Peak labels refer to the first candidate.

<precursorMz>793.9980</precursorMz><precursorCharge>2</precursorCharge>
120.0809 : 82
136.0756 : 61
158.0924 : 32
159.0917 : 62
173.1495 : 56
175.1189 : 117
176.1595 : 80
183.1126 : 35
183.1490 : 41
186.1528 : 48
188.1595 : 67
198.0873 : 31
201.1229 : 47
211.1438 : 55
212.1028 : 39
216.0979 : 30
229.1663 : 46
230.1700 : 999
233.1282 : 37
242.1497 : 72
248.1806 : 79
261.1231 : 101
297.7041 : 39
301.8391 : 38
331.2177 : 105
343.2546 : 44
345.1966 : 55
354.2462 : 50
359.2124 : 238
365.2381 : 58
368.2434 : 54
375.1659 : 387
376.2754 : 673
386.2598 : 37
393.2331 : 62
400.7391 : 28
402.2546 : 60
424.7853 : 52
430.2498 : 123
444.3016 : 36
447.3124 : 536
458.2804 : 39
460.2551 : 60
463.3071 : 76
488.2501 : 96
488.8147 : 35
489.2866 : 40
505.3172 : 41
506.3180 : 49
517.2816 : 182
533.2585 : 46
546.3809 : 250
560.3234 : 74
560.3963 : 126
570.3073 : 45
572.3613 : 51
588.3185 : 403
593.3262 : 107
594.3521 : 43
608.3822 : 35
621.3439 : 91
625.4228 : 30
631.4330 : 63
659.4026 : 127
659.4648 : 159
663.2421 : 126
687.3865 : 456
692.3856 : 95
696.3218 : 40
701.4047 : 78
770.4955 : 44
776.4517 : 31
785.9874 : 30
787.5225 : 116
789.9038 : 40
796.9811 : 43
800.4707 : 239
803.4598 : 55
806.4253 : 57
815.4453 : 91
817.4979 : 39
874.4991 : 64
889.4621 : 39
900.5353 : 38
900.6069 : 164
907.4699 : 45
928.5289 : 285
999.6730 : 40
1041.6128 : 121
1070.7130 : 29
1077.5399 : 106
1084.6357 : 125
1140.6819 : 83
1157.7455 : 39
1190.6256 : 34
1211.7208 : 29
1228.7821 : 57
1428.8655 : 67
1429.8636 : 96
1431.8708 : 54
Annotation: [(230.1700, "tag ion"), (376.2754, "y1"), (447.3124, "y2"), (687.3865, "b5"), (588.3185, "b4"), (928.5289, "b7"), (546.3809, "y3"), (800.4707, "b6"), (359.2124, "b1"), (517.2816, "b3"), (900.6069, "y6"), (659.4648, "y4"), (430.2498, "b2"), (1041.6128, "b8"), (787.5225, "y5"), (331.2177, "a1"), (1140.6819, "b9"), (560.3234, "a4"), (242.1497, "int(LQ)"), (402.2546, "a2"), (1228.7821, "y10"), (570.3073, "b4-H2O"), (770.4955, "y5-NH3"), (489.2866, "a3"), (999.6730, "y7"), (1157.7455, "y9"), (900.5353, "a7"), (1070.7130, "y8"), (1211.7208, "b10")]
Peptide call: [TMT6plex]-EASAVLQIVAK[TMT6plex] [0.99]
Modified residues: a TMT 6/10/11-plex tag on the N-terminus and a TMT 6/10/11-plex tag on K11
Precursor mass error: +0.4 ppm
Explained intensity: 56%
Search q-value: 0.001
Protein: non-specific serine/threonine protein kinase (S6K, A0A8F5XZH4)

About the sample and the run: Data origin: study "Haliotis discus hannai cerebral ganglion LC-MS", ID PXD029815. Species: Haliotis discus hannai. Sample details: run type: fraction series; material: cerebral ganglion; time of day: 00:00 (group D) and 12:00 (group L) mixed in TMT set. enzyme=trypsin. Run on LTQ FT, fragmented with HCD.